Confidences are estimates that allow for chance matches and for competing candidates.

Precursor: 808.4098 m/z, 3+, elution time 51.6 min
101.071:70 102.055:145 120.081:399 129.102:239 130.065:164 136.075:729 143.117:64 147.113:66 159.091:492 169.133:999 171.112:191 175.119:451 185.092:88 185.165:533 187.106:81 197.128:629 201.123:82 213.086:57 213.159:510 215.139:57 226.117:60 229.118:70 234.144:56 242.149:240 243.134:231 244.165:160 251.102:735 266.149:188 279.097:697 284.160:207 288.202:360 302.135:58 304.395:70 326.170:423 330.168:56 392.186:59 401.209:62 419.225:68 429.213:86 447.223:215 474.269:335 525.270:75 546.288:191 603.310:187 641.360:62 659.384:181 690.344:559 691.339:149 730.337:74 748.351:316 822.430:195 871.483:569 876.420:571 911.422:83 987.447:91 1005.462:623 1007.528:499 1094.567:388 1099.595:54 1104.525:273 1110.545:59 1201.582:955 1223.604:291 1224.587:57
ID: VIYPSVYVSDVPVEWSEGEIR (99%)
Elemental formula: C112H167N25O35 | Monoisotopic mass: 2422.2056 Da | Mass error: +0.8 ppm | Backbone bonds with an ion: 10 of 20 | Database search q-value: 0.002 | Measured neutral mass: 2422.208 Da
Annotation: {"175.119": "y1", "288.202": "y2", "474.269": "y4", "603.310": "y5", "690.344": "y6", "876.420": "y7", "1005.462": "y8", "1104.525": "y9", "1201.582": "y10", "213.159": "b2", "987.447": "y8-H2O", "641.360": "b6-H2O", "185.165": "a2", "169.133": "int VP-CO", "185.092": "int PS", "187.106": "int SV", "197.128": "int VP", "201.123": "int VE-CO", "215.139": "int EI-CO", "229.118": "int VE", "243.134": "int EI", "266.149": "int PSV-H2O", "284.160": "int PSV", "302.135": "int VSD", "326.170": "int PVE", "447.223": "int YPSV", "546.288": "int PSVYV", "102.055": "immonium E", "136.075": "immonium Y", "159.091": "immonium W"}

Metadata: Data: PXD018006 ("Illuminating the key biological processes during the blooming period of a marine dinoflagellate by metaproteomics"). Sample origin: Prorocentrum donghaiense. Sample conditions: material: cells (field phytoplankton); setting: coastal sea, dinoflagellate bloom area; extract: tryptic peptides, high-pH reversed-phase fraction. Proteolysis: trypsin. Acquisition details: instrument Q Exactive HF, fragmentation HCD.